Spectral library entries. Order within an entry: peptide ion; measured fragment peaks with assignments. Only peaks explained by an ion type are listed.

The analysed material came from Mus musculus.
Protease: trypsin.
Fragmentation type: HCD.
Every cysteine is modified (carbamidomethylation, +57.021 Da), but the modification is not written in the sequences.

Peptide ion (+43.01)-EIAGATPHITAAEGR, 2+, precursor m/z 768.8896
110.072 7 immonium H
173.056 41 b1
235.119 20 PH internal
286.140 45 b2
357.177 15 b3
414.199 32 b4
476.254 23 y9^2+
485.237 6 b5
590.809 5 y12^2+
604.306 33 y6
626.323 12 y13^2+
717.388 23 y7
854.451 7 y8
951.501 100 y9
1052.548 24 y10
1180.610 38 y12
1251.647 22 y13
Match probability: 0.90